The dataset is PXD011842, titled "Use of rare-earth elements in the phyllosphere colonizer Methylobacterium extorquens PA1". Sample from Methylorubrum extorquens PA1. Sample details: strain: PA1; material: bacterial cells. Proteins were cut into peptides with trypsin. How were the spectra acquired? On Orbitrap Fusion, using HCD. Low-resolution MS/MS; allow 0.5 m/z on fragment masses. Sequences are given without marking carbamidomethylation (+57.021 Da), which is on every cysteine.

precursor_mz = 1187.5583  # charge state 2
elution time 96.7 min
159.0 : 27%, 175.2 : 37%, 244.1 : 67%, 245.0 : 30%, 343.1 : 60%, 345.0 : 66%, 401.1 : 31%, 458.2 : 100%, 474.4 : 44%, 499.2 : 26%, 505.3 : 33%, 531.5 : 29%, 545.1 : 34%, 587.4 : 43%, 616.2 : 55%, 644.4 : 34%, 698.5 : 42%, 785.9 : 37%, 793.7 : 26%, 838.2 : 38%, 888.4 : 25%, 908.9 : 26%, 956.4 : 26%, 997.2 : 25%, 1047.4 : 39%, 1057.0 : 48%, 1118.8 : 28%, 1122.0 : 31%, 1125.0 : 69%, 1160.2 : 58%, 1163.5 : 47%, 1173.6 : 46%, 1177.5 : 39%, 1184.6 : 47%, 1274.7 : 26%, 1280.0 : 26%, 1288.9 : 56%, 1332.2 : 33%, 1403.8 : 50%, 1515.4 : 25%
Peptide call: NEVDWVDLDDSQEEIIEAVR
Assignment confidence: 0.99
Other possibilities: none
Modified residues: none
Molecular formula: C101H156N26O40
Explained intensity: 35%
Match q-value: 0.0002
Peak identities: W immonium 159.0, y1 175.2, b2 244.1, b3 343.1, b4 458.2, y4 474.4, y5 587.4, b5 644.4, y10 1173.6, y11 1288.9, y12 1403.8